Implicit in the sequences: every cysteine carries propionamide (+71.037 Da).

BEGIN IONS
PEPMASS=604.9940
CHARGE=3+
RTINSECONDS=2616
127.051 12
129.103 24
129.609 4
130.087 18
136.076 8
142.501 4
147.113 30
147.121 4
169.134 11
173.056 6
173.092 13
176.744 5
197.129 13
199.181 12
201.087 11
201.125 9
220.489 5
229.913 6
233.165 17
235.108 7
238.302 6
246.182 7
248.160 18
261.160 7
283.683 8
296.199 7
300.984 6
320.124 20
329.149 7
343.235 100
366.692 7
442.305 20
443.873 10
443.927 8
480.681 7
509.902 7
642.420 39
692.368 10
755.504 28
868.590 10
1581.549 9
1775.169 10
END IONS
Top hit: AEQEGDDSLLITVVPVK (prob. 0.99)
PTMs: none
Formula: C79H133N19O29
Theoretical neutral mass: 1811.9517 Da
From protein: Isoform 2 of Nexilin (NEXN, Q0ZGT2-2)
Protein positions: 147-163
Organism: Homo sapiens
Order taken from the database: A1-E2, E4-L9, T12-V13
Marked peaks:
129.103 y1-H2O
130.087 y1-NH3
147.113 y1
169.134 internal-VP-CO
173.056 internal-GD
173.092 a2
197.129 internal-VP
201.087 b2
201.125 internal-SL
246.182 y2
296.199 internal-VVP
329.149 b3
343.235 y3
442.305 y4
642.420 y6
755.504 y7
868.590 y8

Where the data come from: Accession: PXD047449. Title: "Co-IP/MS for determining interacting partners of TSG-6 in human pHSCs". Sample organism: Homo sapiens. Sample details: material: primary hepatic stellate cells; treatment: vehicle (PBS); time: 1 h; extract: anti-His tag co-immunoprecipitation. Protein cleavage by trypsin. The peptide ions were fragmented by HCD; the mass spectrometer was Orbitrap Fusion.